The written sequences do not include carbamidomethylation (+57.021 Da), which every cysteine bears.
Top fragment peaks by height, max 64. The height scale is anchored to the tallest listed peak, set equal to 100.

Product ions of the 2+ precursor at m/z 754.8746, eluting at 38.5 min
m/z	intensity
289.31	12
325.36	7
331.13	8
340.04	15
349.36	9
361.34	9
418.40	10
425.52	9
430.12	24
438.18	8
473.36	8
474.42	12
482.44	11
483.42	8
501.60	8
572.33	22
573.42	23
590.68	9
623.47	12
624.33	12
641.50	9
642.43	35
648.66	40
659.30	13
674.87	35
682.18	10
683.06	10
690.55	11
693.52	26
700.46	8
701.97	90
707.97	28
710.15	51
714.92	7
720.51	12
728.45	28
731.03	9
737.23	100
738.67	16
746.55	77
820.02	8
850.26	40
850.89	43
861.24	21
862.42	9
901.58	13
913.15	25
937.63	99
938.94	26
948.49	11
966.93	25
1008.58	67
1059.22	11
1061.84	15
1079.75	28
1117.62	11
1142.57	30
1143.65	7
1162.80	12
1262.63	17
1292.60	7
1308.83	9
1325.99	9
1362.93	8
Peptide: VTSAAAASSDPTTTTK (confidence 99%)
Modifications: none
Formula: C61H105N17O27
Matched intensity: 32%
Neutral mass: 1507.735 Da
Order taken from the database: V1-T2, S3-A5, S9-D10, P11-T13
What each peak is: 937.63 y(9)+; 1008.58 y(10)+; 850.26 y(8)+; 648.66 y(6)+; 1142.57 b(13)-H2O+; 728.45 b(9)-H2O+; 1079.75 y(11)+; 430.12 b(5)+; 572.33 b(7)+; 659.30 b(8)+; 1308.83 y(14)+; 641.50 b(8)-H2O+; 349.36 y(3)+; 501.60 b(6)+; 1362.93 b(15)+; 473.36 a(6)+; 1143.65 b(13)-H2O+ M+1

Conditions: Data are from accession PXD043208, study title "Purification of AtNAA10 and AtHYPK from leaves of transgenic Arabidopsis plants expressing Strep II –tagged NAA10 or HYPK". The sample comes from Arabidopsis thaliana. Conditions of this sample: material: leaf; time: 6 weeks after germination; medium: soil, short-day; extract: Strep-Tactin XT affinity pull-down eluate. Proteolytic enzyme: trypsin. Setup: Q Exactive HF, CID. Fragment masses are of low resolution, good to about 0.5 m/z.